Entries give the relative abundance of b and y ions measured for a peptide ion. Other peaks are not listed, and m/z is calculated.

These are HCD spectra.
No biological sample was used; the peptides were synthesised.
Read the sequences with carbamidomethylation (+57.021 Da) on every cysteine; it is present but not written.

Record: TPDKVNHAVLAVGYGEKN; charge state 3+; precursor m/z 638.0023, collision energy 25
```text
{133.0608, 13} [y1]
{199.1077, 7} [b2]
{261.1557, 12} [y2]
{314.1347, 4} [b3]
{383.6901, 3} [y7(2+)]
{390.1983, 3} [y3]
{396.7036, 17} [b7(2+)]
{432.2221, 92} [b8(2+)]
{442.2296, 2} [b4]
{447.2198, 11} [y4]
{475.7507, 2} [y9(2+)]
{481.7563, 100} [b9(2+)]
{538.2984, 61} [b10(2+)]
{541.2980, 1} [b5]
{560.8035, 1} [y11(2+)]
{573.8170, 83} [b11(2+)]
{610.2831, 15} [y5]
{623.3511, 58} [b12(2+)]
{629.3329, 4} [y12(2+)]
{651.8619, 21} [b13(2+)]
{655.3409, 2} [b6]
{667.3046, 56} [y6]
{733.3936, 8} [b14(2+)]
{735.8886, 2} [y14(2+)]
{761.9042, 7} [b15(2+)]
{766.3730, 30} [y7]
{792.3999, 3} [b7]
{799.9361, 3} [y15(2+)]
{826.4255, 19} [b16(2+)]
{837.4101, 35} [y8]
{857.4496, 7} [y16(2+)]
{863.4370, 3} [b8]
{890.4730, 10} [b17(2+)]
{905.9760, 2} [y17(2+)]
{950.4942, 37} [y9]
{962.5054, 3} [b9]
{1049.5626, 22} [y10]
{1075.5895, 1} [b10]
{1120.5997, 5} [y11]
{1146.6266, 3} [b11]
{1245.6949, 1} [b12]
```

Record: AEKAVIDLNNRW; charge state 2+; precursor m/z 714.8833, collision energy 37
```text
{201.0870, 13} [b2]
{205.0972, 2} [y1]
{329.1819, 21} [b3]
{361.1983, 5} [y2]
{364.2029, 2} [b7(2+)]
{400.2191, 66} [b4]
{475.2412, 8} [y3]
{499.2875, 18} [b5]
{589.2841, 16} [y4]
{612.3715, 2} [b6]
{614.8435, 10} [y10(2+)]
{702.3682, 96} [y5]
{727.3985, 2} [b7]
{817.3951, 67} [y6]
{930.4792, 100} [y7]
{1029.5476, 82} [y8]
{1100.5847, 88} [y9]
{1228.6797, 11} [y10]
```

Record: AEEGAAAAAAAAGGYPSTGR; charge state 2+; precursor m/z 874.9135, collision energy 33
```text
{175.1190, 6} [y1]
{201.0870, 24} [b2]
{232.1404, 6} [y2]
{330.1296, 7} [b3]
{333.1881, 4} [y3]
{387.1510, 8} [b4]
{420.2201, 3} [y4]
{458.1881, 15} [b5]
{517.2729, 62} [y5]
{529.2253, 24} [b6]
{600.2624, 32} [b7]
{671.2995, 27} [b8]
{680.3362, 13} [y6]
{737.3577, 26} [y7]
{742.3366, 21} [b9]
{794.3792, 83} [y8]
{813.3737, 15} [b10]
{839.3950, 1} [y19(2+)]
{865.4163, 75} [y9]
{884.4108, 8} [b11]
{936.4534, 94} [y10]
{955.4479, 1} [b12]
{1007.4905, 99} [y11]
{1078.5276, 99} [y12]
{1149.5647, 100} [y13]
{1220.6018, 72} [y14]
{1291.6389, 42} [y15]
{1362.6760, 6} [y16]
{1419.6975, 7} [y17]
{1548.7401, 2} [y18]
```